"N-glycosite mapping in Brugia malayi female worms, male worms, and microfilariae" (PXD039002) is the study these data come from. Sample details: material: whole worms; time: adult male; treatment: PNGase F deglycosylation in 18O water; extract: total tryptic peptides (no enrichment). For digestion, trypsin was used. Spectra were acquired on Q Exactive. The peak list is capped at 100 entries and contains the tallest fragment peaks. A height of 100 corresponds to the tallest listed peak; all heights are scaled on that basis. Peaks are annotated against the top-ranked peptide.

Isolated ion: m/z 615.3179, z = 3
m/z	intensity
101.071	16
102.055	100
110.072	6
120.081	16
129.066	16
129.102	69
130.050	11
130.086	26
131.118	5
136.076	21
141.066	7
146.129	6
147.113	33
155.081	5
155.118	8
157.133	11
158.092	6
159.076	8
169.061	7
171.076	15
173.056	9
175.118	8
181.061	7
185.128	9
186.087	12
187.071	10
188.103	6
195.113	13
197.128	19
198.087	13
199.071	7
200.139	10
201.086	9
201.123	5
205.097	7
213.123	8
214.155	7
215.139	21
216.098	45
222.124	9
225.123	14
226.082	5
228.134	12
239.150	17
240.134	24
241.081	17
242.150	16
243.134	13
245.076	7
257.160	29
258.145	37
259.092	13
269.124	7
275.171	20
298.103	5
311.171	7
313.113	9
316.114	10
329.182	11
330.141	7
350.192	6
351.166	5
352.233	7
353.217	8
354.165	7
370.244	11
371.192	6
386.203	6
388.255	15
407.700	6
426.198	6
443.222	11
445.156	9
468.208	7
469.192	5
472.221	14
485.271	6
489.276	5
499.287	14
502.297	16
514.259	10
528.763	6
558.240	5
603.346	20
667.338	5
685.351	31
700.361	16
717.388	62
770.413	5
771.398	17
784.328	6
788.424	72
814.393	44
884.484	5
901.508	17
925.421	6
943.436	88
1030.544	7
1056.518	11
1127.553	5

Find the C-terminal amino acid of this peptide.
K, lysine.

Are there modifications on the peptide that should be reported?
Modifications to report: none.

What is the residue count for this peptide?
Number of residues: 16.

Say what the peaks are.
y1 +K = 147.113, y2 +Q = 275.171, y3 +L = 388.255, y4 +N = 502.297, y5 +T = 603.346, y6 +N = 717.388, y7 +A = 788.424, y8 +L = 901.508, y9 +E = 1030.544, b2 +KQ = 257.160, b3 +L = 370.244, b4 +E = 499.287, b6 +DA = 685.351, b7 +E = 814.393, b7²⁺ = 407.700, b8 +E = 943.436, b8²⁺ = 472.221, b9 +L = 1056.518, b9²⁺ = 528.763, b10 +A = 1127.553, y1-H2O = 129.102, y1-NH3 = 130.086, y2-NH3 = 258.145, y4-NH3 = 485.271, y6-NH3 = 700.361, y6-H2O²⁺ = 350.192, y7-H2O = 770.413, y7-NH3 = 771.398, y7-NH3²⁺ = 386.203, y8-NH3 = 884.484, b2-H2O = 239.150, b2-NH3 = 240.134, b2-H2O²⁺ = 120.081, b3-H2O = 352.233, b3-NH3 = 353.217, b6-H2O = 667.338, b8-H2O = 925.421, int. LA-CO = 157.133, int. AN-CO = 158.092, int. DA-CO = 159.076, int. LA = 185.128, int. AN = 186.087, int. DA = 187.071, int. NT-CO = 188.103, int. NT-H2O = 198.087, int. NL-CO = 200.139, int. AE = 201.086, int. QL-CO = 214.155, int. LE-CO = 215.139, int. NT = 216.098, int. LE-H2O = 225.123, int. NL = 228.134, int. EE-H2O = 241.081, int. QL = 242.150, int. LE = 243.134, int. ED = 245.076, int. EE = 259.092, int. EDA-H2O = 298.103, int. TNL-H2O = 311.171, int. EDA = 316.114, int. TNL = 329.182, int. NTN = 330.141, int. QLE = 371.192, int. NTNL = 443.222, int. EDAE = 445.156, Imm-Q = 101.071, Imm-E = 102.055

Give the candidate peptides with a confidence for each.
#1 KQLEDAEELANTNLQK (0.99)

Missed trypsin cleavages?
The number of missed sites is 1: after K1.